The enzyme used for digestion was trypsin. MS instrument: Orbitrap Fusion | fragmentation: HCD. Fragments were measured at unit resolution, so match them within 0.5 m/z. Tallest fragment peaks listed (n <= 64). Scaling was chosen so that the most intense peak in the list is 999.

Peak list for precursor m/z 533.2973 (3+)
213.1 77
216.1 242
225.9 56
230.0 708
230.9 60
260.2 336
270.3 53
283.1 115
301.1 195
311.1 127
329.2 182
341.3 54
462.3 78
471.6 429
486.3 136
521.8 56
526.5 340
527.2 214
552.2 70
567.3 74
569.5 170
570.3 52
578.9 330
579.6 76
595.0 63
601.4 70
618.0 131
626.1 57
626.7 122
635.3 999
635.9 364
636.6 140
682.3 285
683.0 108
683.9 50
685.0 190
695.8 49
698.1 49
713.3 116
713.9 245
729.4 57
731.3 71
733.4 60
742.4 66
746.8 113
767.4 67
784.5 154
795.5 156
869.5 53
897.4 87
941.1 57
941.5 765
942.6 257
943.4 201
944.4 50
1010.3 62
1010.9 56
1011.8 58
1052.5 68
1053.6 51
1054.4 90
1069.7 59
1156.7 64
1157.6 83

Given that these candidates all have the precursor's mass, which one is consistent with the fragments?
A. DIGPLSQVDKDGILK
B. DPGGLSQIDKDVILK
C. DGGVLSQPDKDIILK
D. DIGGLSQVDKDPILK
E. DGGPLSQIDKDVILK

Answer: C (DGGVLSQPDKDIILK).

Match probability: 99%
Ion assignments:
230.0,b3
260.2,y2
301.1,a4 or y5^2+
311.1,b4-18
329.2,b7^2+ or b4
462.3,y8-18^2+
471.6,y8^2+
486.3,y4
578.9,y10^2+
601.4,y5
635.3,y11^2+
685.0,y12^2+
713.9,y13^2+
729.4,y6
742.4,y14^2+
869.5,b9
941.5,y8
942.6,y8 iso1
1052.5,y9-17
1053.6,y9-17 iso1
1069.7,y9
1156.7,y10